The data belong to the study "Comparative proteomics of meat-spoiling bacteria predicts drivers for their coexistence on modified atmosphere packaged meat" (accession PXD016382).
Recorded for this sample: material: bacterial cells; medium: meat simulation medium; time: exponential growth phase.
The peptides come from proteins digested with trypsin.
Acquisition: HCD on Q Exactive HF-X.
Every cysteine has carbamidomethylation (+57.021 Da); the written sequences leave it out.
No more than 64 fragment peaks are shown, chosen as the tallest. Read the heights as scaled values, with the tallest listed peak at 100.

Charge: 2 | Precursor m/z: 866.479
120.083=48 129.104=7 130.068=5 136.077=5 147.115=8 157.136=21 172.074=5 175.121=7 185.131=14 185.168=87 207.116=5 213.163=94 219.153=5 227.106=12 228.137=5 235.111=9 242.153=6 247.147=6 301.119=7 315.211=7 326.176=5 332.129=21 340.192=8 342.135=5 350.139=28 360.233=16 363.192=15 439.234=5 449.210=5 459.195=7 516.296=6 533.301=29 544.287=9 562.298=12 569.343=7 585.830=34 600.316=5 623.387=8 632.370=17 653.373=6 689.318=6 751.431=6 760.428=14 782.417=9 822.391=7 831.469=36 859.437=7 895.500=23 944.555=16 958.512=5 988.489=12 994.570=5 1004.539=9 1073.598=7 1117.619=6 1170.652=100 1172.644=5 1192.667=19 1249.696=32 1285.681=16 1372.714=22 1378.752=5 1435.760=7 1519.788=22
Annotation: 120.08 = immonium F | 129.10 = y1-H2O+ | 147.12 = y1+ | 157.14 = internal IA-CO | 185.13 = internal IA | 185.17 = a2+ | 207.12 = internal FS-CO | 213.16 = b2+ | 219.15 = internal VF-CO | 227.11 = internal PE | 228.14 = internal QV | 235.11 = internal FS | 247.15 = internal VF | 332.13 = internal FSD-H2O | 340.19 = internal PEI | 342.14 = internal DPE | 350.14 = internal FSD | 360.23 = b3+ | 363.19 = y3+ | 449.21 = internal VFSD | 533.30 = y5+ | 544.29 = b5-H2O+ | 562.30 = b5+ | 585.83 = y11++ | 632.37 = y6+ | 760.43 = y7+ | 831.47 = y8+ | 944.56 = y9+ | 1073.60 = y10+ | 1170.65 = y11+ | 1285.68 = y12+ | 1372.71 = y13+ | 1519.79 = y14+
Peptide: IVFSDPEIAQVGLSEK
Match confidence: very strong
Could also be: nothing close
Modifications: none | Monoisotopic mass: 1730.9091 Da | Bond coverage: 12 of 15 | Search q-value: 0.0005 | Source protein: Dihydrolipoyl dehydrogenase (lpdA, A0A1D2LH46) | Residues: 351-366 | Species: Brochothrix thermosphacta | Precursor neutral mass: 1730.943 Da | Specificity: one end was not made by the enzyme